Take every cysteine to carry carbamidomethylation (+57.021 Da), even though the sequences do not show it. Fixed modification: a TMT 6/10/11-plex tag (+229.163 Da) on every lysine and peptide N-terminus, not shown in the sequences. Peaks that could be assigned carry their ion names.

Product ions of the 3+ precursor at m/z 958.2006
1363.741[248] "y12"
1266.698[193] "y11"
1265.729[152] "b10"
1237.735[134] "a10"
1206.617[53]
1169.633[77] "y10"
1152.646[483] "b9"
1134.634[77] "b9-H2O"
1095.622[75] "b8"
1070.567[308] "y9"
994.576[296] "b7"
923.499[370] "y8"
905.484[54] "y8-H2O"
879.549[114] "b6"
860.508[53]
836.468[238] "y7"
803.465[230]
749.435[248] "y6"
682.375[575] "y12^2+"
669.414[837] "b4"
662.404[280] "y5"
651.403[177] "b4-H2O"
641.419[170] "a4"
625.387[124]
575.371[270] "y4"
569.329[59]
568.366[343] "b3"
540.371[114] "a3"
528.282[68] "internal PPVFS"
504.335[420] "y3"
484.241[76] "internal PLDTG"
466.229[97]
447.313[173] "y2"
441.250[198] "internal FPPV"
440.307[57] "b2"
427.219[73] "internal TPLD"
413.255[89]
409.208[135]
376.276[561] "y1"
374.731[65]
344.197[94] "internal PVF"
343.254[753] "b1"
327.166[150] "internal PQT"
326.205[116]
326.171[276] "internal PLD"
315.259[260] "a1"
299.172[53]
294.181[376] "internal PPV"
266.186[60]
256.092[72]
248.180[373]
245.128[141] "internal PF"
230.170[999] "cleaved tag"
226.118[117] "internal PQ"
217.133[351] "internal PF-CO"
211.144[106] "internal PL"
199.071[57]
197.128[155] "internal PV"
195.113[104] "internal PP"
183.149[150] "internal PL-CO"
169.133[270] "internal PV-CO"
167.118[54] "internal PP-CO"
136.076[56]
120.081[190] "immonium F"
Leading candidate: LPQTPLDTGIPFPPVFSSSSAGAK (99%)
Calculated monoisotopic mass: 2871.5788 Da; Intensity explained: 88%; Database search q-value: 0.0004; Protein match: Lysine-specific demethylase (Kdm3b, A0A8I5ZXX2); Measured neutral mass: 2871.580 Da; Order not shown by the fragments: P5-L6, P11-F12

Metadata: The sample is from Rattus norvegicus. Sample details: material: whole brain. The protease used was trypsin. These are HCD spectra acquired on Orbitrap Fusion.